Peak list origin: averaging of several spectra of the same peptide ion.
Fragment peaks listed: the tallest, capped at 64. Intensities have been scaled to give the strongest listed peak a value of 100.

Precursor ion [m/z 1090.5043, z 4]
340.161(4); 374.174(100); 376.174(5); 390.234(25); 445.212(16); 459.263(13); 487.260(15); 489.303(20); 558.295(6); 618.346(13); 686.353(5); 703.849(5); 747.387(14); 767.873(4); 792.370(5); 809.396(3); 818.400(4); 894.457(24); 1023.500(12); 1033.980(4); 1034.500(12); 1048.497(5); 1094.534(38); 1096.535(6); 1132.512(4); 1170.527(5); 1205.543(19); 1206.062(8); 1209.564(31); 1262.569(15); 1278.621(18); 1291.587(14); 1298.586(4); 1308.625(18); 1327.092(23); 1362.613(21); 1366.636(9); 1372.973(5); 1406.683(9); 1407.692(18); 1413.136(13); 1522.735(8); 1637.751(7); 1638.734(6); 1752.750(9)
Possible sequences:
1. LMEIAQQQHAQQQTAGADASANN(deam)AKDDDVVDAEFEEVKDK | fair, 75%
2. LMEIAQQQHAQQQTAGADASAN(deam)NAKDDDVVDAEFEEVKDK | speculative, 20%
Localization is not certain.
From protein: Chaperone protein DnaK (dnaK, P0A6Y8) | Residues: 598-637 | Protein's organism: Escherichia coli
Explained peaks, assuming the first:
b3: 374.174
y9: 1094.534
y10: 1209.564
y3: 390.234
y7: 894.457
y25^2: 1327.092
y26^2: 1362.613
y4: 489.303
y22^2: 1205.543
y11: 1308.625
y12: 1407.692
b11: 1278.621
internal MEIA: 445.212
b4: 487.260
y36^3: 1291.587
y6: 747.387
a4: 459.263
y27^2: 1413.136
y5: 618.346
y8: 1023.500
b38^3: 1366.636
b12: 1406.683
y13: 1522.735
y22^2+i: 1206.062
y14: 1637.751
b5: 558.295
y14+i: 1638.734
b12^2: 703.849
b6: 686.353
y24^2: 1298.586
b14^2: 818.400
b13^2: 767.873
y18^2: 1033.980
b14-18^2: 809.396

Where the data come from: Organism: Escherichia coli. Precursors were fragmented using HCD.